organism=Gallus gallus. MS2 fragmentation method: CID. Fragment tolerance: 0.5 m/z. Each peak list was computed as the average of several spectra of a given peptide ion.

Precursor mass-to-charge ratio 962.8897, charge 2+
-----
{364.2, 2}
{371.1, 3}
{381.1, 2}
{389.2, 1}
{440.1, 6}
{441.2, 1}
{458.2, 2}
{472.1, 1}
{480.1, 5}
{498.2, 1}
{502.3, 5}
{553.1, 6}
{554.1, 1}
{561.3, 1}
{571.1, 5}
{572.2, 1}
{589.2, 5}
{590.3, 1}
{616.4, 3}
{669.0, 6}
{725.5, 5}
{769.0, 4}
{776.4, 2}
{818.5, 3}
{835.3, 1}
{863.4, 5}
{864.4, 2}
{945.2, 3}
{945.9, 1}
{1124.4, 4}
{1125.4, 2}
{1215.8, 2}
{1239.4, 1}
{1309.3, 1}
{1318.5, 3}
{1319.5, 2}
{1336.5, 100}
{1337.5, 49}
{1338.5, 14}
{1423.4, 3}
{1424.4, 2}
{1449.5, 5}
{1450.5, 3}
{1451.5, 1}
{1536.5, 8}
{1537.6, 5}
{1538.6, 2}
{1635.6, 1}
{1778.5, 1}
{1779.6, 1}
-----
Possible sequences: {"EC(cam)VSLPDC(cam)TSC(cam)NPEEK": 0.99}
Mods: carbamidomethylation on C2, carbamidomethylation on C8 and carbamidomethylation on C11
Elemental formula: C75H121N21O32S3
Bond coverage: 8 of 15
Protein: Mucin-5B (MUC5B, Q98UI9)
Location: 1183-1198
Explained peaks:
* 502.3 = y(4)
* 616.4 = y(5)
* 863.4 = y(7)
* 1124.4 = y(9)
* 1336.5 = y(11)
* 669.0 = y(11)^2+
* 1449.5 = y(12)
* 725.5 = y(12)^2+
* 1536.5 = y(13)
* 769.0 = y(13)^2+
* 818.5 = y(14)^2+
* 589.2 = b(5)
* 1423.4 = b(12)
* 1318.5 = y(11)-18
* 371.1 = b(3)-18
* 458.2 = b(4)-18
* 571.1 = b(5)-18
* 572.2 = b(5)-18 isotope
* 590.3 = b(5) isotope
* 864.4 = y(7) isotope
* 1125.4 = y(9) isotope
* 1337.5 = y(11) isotope
* 1424.4 = b(12) isotope
* 1450.5 = y(12) isotope
* 1537.6 = y(13) isotope